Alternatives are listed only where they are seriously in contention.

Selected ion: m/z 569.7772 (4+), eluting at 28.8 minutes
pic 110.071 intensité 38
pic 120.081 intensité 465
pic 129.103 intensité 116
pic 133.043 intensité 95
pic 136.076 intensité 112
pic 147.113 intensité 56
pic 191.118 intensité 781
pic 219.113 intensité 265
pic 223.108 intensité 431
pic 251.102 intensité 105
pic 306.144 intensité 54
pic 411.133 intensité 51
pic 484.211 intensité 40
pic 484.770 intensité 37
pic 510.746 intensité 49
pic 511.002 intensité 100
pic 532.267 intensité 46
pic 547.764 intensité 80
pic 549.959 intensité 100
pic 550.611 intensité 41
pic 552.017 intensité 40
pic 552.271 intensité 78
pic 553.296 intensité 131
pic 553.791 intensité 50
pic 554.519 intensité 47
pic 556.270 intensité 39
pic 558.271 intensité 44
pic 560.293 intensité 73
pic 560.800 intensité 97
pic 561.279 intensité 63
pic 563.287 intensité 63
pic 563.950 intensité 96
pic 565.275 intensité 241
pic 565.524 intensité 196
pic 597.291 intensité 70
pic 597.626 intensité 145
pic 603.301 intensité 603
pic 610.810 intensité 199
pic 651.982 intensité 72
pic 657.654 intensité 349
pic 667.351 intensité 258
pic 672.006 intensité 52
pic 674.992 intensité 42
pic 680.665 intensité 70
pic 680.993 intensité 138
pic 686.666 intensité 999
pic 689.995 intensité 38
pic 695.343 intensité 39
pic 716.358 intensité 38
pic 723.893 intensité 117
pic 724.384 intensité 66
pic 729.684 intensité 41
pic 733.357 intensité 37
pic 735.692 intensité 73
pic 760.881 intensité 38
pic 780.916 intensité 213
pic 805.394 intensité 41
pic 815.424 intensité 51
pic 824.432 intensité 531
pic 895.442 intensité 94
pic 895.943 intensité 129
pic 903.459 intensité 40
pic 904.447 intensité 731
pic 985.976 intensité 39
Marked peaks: 147.11: y1 +K, 484.77: y8^2, 553.30: y9^2 +H, 610.81: y10^2 +D, 667.35: y11^2 +I, 723.89: y12^2 +L, 780.92: y13^2 +N, 824.43: y14^2 +S, 549.96: y14^3, 904.45: y15^2 +C(+57.02), 603.30: y15^3, 985.98: y16^2 +Y, 657.65: y16^3, 686.67: y17^3 +S, 735.69: y18^3 +F, 552.02: y18^4, 219.11: b2 +AF, 306.14: b3 +S, 129.10: y1-H2O, 815.42: y14-H2O^2, 895.44: y15-H2O^2, 191.12: a2, 565.28: p-H2O^4, 565.52: p-NH3^4, 223.11: internal-SY-CO, 251.10: internal-SY, 411.13: internal-SYC(+57.02), 110.07: Imm-H, 120.08: Imm-F, 133.04: Imm-C(cam), 136.08: Imm-Y, 552.27: y18^4 M+1, 895.94: y15-H2O^2 M+1
Proposed sequence: AFSYC(+57.02)SNLIDHQRIHTGEK - 0.99
Chemical formula: C98H150N30O31S; Theoretical neutral mass: 2275.0804 Da; Bond coverage: 12 of 18

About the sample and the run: Experimental condition: run type: standard. The technique used to fragment the peptides was HCD. Material: synthetic peptides.